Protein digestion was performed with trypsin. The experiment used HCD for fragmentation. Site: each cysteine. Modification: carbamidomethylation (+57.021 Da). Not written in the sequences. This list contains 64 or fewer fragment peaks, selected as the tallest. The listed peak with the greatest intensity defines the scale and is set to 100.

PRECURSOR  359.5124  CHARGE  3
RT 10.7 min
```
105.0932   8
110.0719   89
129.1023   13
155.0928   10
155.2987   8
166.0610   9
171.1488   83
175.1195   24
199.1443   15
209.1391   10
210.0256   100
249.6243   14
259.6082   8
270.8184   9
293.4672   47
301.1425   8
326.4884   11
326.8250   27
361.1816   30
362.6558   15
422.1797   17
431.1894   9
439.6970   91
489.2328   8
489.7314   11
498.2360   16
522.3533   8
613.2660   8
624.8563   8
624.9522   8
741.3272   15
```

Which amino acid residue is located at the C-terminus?
Arginine, i.e. R.

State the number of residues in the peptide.
The peptide is 9 residues long.

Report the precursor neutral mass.
First m/z − 1.00728, then × 3: 1075.515 Da.

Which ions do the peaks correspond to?
175.1195 y1
361.1816 y3
498.2360 y4
249.6243 y4^2+
613.2660 y5
741.3272 y6
439.6970 y7^2+
293.4672 y7^3+
489.2328 y8^2+
326.4884 y8^3+
199.1443 b2
362.6558 y6-17^2+
431.1894 y7-17^2+
171.1488 a2
110.0719 imm H

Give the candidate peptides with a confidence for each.
VVHQN(deam)HGER (90%); or VVHQ(deam)NHGER (5%)
The site of the modification is ambiguous.